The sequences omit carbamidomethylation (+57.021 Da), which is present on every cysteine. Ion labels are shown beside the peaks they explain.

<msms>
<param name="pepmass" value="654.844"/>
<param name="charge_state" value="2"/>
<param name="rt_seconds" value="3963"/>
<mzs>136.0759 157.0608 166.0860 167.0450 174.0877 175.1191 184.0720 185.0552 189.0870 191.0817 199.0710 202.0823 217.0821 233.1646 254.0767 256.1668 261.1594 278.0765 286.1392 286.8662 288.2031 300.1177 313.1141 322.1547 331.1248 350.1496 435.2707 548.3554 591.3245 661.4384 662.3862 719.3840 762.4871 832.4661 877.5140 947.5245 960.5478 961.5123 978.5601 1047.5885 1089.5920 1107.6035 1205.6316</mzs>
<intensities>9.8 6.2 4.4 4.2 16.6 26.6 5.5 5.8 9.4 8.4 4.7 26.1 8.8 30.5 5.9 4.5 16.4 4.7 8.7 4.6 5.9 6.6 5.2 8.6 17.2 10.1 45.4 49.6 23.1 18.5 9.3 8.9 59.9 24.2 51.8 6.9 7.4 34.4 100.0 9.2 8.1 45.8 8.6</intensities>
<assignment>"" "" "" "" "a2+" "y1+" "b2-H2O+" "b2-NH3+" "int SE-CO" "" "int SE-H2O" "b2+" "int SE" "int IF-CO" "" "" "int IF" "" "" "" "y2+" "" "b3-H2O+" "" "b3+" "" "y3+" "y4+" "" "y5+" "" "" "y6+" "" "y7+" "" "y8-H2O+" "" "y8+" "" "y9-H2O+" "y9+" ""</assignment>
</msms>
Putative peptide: NSETDTIIFIR (99%)
Theoretical neutral mass: 1307.6721 Da
Intensity explained: 73%
Cleavages seen: 9 of 10
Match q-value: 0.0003
Measured neutral mass: 1307.673 Da
Residues the ladder does not order: N1-S2

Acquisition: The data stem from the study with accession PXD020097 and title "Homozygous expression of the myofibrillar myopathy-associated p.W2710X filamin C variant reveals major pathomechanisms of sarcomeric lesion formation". The material is from Mus musculus. Peptides were produced with trypsin as the protease. The spectra were recorded on Q Exactive.